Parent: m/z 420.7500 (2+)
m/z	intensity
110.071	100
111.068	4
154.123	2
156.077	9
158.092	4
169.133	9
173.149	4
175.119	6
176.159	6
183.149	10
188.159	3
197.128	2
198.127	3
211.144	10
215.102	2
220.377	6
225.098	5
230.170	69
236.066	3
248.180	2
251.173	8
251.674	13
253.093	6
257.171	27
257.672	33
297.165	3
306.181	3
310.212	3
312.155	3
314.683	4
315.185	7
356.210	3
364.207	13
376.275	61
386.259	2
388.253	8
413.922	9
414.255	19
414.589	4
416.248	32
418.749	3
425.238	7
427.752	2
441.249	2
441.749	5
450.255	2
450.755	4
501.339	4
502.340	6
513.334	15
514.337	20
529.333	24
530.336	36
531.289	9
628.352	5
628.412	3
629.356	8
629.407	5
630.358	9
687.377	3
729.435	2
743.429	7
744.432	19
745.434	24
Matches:
1. LVPDIQR, 60%
2. LPVDIQR, 10%
3. other, 30%
Precursor neutral mass: 839.485 Da
Ions assigned for the first candidate:
| m/z | ion |
|---|---|
| 175.119 | y1 |
| 531.289 | y4 |
| 364.207 | y6^2+ |
| 310.212 | b3 |
| 425.238 | b4 |
| 158.092 | y1-NH3 |

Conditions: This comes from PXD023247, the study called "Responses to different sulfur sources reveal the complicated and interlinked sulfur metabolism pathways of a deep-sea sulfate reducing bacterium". Sample: Oceanidesulfovibrio marinus. Sample details: run type: fraction series; strain: CS1; material: cells. Proteins were proteolysed with trypsin. Spectra were recorded on Q Exactive Plus using HCD fragmentation.